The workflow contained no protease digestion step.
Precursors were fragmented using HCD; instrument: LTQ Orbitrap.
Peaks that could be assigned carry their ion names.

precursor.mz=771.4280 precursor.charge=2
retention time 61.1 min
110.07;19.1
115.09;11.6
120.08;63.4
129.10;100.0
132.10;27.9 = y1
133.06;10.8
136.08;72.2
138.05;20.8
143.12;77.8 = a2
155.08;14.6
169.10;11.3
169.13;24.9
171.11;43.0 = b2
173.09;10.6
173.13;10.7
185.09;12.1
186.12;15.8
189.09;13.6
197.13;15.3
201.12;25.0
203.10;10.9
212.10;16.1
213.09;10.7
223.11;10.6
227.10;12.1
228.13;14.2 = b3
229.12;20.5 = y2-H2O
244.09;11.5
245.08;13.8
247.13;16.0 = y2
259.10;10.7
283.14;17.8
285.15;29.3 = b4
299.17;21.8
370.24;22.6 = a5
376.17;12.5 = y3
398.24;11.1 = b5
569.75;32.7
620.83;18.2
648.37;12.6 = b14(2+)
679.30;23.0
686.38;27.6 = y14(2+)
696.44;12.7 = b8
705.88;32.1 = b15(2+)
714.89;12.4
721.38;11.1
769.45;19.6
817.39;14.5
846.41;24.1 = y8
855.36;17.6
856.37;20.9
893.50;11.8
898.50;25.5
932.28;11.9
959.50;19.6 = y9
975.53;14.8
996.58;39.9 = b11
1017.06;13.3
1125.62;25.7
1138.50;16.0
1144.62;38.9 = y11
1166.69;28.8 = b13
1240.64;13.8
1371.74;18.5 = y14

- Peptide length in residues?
  16 amino acid residues.

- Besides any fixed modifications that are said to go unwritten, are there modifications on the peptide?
  Nope.

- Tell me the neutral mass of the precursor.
  The neutral mass is 1540.841 Da, from (m/z − 1.00728) × 2.

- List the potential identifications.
  1) AVGGLGKLGKDAVEDL - 0.99

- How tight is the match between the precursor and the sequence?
  From the calculated m/z, 771.4303, an error of -3.0 ppm follows.